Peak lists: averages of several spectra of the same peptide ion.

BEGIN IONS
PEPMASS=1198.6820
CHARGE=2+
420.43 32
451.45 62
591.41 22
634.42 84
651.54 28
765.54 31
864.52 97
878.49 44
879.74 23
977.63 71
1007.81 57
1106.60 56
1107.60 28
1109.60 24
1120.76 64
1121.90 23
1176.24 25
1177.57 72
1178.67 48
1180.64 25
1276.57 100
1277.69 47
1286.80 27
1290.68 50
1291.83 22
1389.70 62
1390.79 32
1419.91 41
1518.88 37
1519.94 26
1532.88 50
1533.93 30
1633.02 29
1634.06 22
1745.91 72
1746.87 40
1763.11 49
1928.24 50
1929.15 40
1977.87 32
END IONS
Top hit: [iTRAQ8plex]-DVDMVIEAVIENISLK[iTRAQ8plex]
Confidence: 0.99
Mods: an iTRAQ 8-plex tag on the N-terminus and an iTRAQ 8-plex tag on K16 | Calculated mass: 2395.3494 Da | Bond coverage: 13 of 15 | Protein match: Peroxisomal fatty acid beta-oxidation multifunctional protein MFP2 (MFP2, Q9ZPI5) | Location: 391-406 | Order not fixed by the main ion series: V2-D3, S14-L15
Labelled peaks:
451.45	y1
651.54	y3
878.49	y5
1007.81	y6
1120.76	y7
1290.68	y9
1419.91	y10
1532.88	y11
1763.11	y13
420.43	b1
634.42	b3
765.54	b4
864.52	b5
977.63	b6
1106.60	b7
1177.57	b8
1276.57	b9
1389.70	b10
1518.88	b11
1633.02	b12
1745.91	b13
1107.60	b7 13C
1121.90	y7 13C
1178.67	b8 13C
1277.69	b9 13C
1291.83	y9 13C
1390.79	b10 13C
1519.94	b11 13C
1533.93	y11 13C
1634.06	b12 13C
1746.87	b13 13C

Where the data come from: The origin of the sample is Arabidopsis thaliana. The method of fragmentation was CID. MS2 resolution: low (0.5 m/z tolerance).